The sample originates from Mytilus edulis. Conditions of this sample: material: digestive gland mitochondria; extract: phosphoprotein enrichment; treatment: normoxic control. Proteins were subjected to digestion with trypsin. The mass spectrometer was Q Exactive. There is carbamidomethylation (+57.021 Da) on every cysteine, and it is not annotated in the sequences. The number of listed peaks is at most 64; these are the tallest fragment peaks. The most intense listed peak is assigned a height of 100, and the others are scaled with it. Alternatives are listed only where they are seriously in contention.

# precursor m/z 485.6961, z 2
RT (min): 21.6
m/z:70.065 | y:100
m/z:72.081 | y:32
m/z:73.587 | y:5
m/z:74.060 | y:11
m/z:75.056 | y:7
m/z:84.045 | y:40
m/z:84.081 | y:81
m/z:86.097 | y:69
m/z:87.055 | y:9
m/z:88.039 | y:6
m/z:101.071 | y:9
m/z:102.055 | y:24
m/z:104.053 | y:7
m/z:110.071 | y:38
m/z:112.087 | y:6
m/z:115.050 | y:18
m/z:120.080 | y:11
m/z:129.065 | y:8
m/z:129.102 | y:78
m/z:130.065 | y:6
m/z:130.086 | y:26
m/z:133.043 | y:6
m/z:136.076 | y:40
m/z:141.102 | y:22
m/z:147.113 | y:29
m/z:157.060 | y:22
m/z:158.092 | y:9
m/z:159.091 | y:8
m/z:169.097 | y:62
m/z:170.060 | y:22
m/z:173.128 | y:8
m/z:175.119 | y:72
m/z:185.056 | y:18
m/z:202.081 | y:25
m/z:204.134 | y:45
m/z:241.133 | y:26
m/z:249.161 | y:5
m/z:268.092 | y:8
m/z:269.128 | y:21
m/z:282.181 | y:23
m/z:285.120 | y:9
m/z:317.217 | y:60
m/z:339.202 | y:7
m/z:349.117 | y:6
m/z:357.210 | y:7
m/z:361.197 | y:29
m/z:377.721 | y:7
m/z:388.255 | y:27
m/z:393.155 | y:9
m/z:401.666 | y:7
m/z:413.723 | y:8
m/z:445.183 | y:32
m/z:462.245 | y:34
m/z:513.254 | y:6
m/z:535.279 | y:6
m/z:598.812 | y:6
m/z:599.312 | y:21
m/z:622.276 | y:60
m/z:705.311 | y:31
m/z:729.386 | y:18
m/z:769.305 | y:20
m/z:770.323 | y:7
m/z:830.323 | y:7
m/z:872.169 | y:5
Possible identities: {"SNM[Oxidation]CTWR": "99%"}
Modified residues: oxidation on M3; Matched intensity: 24%; Source protein: Guanylate cyclase (MEDL_20073, A0A8S3RGD5); Position in protein: 1079-1085; Measured neutral mass: 969.378 Da
Peak assignments: 74.060 = immonium T | 87.055 = immonium N | 104.053 = immonium M | 112.087 = immonium R-NH3 | 133.043 = immonium C(cam) | 158.092 = y_1-NH3 | 159.091 = immonium W | 175.119 = y_1 | 185.056 = b_2-NH3 | 202.081 = b_2 | 285.120 = b_3-CH4SO | 349.117 = b_3 | 361.197 = y_2 | 462.245 = y_3 | 622.276 = y_4 | 705.311 = y_5-CH4SO | 769.305 = y_5